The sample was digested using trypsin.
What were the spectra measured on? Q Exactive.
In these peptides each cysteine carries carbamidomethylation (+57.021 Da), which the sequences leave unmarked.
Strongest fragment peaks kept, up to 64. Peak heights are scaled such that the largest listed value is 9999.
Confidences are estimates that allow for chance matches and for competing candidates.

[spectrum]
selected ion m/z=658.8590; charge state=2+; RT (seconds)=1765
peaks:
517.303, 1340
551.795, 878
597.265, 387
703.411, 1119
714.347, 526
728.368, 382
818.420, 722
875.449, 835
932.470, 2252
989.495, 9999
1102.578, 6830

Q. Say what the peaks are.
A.
| m/z | ion |
|---|---|
| 517.303 | y5 |
| 703.411 | y7 +SV |
| 818.420 | y8 +D |
| 875.449 | y9 +G |
| 932.470 | y10 +G |
| 989.495 | y11 +G |
| 1102.578 | y12 +I |
| 551.795 | y12²⁺ |

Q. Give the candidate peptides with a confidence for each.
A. TIIGGGDSVAAVEK (prob. 99%)

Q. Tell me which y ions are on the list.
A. y5, y7, y8, y9, y10, y11 and y12.

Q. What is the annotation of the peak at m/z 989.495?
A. The ion y11 accounts for m/z 989.495: the last 11 residues (GGGDSVAAVEK), charge 1+.

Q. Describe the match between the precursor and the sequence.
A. Theoretical m/z = 658.8564, thus error = +3.9 ppm.

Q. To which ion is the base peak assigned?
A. The ion y11 accounts for m/z 989.495: the last 11 residues (GGGDSVAAVEK), charge 1+.